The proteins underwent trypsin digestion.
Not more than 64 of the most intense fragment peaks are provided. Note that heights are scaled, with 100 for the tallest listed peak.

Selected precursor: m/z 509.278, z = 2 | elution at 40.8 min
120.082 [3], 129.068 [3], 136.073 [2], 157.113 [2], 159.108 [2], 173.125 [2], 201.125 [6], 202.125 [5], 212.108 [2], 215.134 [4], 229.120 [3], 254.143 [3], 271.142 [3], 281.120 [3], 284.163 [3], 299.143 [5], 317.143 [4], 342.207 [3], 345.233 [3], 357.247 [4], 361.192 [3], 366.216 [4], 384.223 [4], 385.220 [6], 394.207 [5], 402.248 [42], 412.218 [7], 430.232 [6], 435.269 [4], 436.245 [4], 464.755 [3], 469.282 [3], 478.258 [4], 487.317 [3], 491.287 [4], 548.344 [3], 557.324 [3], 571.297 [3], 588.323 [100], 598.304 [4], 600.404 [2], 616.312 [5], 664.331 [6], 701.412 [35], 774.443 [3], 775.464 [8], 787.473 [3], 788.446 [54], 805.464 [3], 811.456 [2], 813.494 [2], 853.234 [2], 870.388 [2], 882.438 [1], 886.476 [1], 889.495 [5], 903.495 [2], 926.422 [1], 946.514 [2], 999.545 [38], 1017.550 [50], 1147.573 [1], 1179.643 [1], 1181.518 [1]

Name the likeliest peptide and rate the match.
AGTSLWGGLR
Confidence: confident
Runners-up: nothing close

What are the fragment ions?
y5 (588.32); y7 (788.45); precursor (1017.55); y4 (402.25); y6 (701.41); b5-H2O (412.22); int(SL) (201.13); b5 (430.23); y4-NH3 (385.22); b6 (616.31); y8 (889.50); b6-H2O (598.30); y8-H2O^2+ (436.25); b4 (317.14); b2 (129.07); y9-H2O^2+ (464.76); y5-NH3 (571.30); y9 (946.51)

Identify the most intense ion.
Assignment for m/z 588.323: y5, i.e. the last 5 residues (WGGLR), charge 1+.

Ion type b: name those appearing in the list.
b2, b4, b5 and b6.

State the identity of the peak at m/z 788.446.
The peak at m/z 788.446 belongs to y7, i.e. the last 7 residues (SLWGGLR), charge 1+.